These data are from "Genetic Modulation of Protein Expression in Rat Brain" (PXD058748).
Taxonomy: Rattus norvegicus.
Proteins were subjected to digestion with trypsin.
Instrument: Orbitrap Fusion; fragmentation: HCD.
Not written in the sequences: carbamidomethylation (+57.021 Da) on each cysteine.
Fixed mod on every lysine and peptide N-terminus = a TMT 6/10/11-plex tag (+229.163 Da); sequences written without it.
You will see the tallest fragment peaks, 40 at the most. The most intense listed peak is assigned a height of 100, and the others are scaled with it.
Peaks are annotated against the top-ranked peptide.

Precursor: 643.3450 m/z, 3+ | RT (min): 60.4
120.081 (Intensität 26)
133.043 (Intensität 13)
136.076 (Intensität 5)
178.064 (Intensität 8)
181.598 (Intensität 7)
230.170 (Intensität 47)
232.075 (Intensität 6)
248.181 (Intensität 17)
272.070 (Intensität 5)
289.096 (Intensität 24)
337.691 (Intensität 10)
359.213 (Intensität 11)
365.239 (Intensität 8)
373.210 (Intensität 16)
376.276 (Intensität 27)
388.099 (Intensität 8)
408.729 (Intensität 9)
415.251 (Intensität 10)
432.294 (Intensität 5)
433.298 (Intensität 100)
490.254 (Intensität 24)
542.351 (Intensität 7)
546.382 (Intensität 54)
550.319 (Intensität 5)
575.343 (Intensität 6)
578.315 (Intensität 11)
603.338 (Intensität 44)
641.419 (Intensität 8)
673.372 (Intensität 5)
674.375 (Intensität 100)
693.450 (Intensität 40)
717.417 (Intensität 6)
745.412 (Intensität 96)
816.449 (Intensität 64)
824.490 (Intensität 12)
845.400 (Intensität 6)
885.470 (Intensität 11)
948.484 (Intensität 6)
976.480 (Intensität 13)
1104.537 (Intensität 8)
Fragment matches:
376.28  y_1 +K
433.30  y_2 +G
546.38  y_3 +L
693.45  y_4 +F
824.49  y_5 +M
359.21  b_1 +E
490.25  b_2 +M
603.34  b_3 +L
674.38  b_4 +A
745.41  b_5 +A
816.45  b_6 +A
976.48  b_7 +C
1104.54  b_8 +Q
575.34  a_3
717.42  a_5
948.48  a_7
232.08  int AC
289.10  int CQ
120.08  Imm-F
133.04  Imm-C(cam)
230.17  intact tag
Best match: EMLAAACQMFLGK (confident, 99%)
Mass error: -0.2 ppm; Share of listed intensity explained: 82%; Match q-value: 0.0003; Precursor neutral mass: 1927.013 Da; Order taken from the database: none